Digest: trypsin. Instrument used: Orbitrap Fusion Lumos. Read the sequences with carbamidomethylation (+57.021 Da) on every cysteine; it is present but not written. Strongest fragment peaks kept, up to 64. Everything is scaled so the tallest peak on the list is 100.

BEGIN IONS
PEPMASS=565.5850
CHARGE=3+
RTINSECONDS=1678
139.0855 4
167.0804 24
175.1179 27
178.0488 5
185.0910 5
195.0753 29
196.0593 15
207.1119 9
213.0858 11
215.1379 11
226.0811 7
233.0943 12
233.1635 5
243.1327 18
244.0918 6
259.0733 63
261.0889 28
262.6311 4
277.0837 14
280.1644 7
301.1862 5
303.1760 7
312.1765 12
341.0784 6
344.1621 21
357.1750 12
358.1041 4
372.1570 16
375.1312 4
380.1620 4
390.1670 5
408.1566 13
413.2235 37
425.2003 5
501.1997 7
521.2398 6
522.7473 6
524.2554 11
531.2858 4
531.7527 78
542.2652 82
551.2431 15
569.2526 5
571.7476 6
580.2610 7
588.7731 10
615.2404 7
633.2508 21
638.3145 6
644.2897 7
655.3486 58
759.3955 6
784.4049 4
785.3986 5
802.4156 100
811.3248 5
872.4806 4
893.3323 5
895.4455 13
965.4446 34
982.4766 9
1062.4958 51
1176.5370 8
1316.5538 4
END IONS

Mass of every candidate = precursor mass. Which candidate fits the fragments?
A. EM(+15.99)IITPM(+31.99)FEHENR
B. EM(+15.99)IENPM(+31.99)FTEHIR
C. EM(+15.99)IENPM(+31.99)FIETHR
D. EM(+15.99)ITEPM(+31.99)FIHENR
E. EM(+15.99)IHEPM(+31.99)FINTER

Which one? C, EM(+15.99)IENPM(+31.99)FIETHR.

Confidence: strong, 90%
Fragment ions: y(6) 802.4156, y(4) 542.2652, y(8)++ 531.7527, b(2)-H2O 259.0733, y(5) 655.3486, y(8) 1062.4958, y(3) 413.2235, y(7) 965.4446, internal-PM(+31.99) 261.0889, y(1) 175.1179, b(5) 633.2508, internal-IE 243.1327, b(3)-H2O 372.1570, b(2) 277.0837, internal-PM(+31.99)F 408.1566, internal-PM(+31.99)-CO 233.0943, y(2) 312.1765, internal-IEN 357.1750, y(4)-H2O 524.2554, b(2)-CH4SO 213.0858, internal-IE-CO 215.1379, y(9)++ 588.7731, y(9) 1176.5370, internal-EN-H2O 226.0811, b(4)-H2O 501.1997, y(10)-H2O++ 644.2897, y(9)-NH3++ 580.2610, b(5)-H2O 615.2404, internal-EN 244.0918, y(8)-H2O++ 522.7473, internal-PM(+31.99)FI 521.2398, b(3) 390.1670, b(7) 893.3323, b(5)-CH4SO 569.2526, y(6)-H2O 784.4049, y(4)-H2O++ 262.6311, internal-NPM(+31.99) 375.1312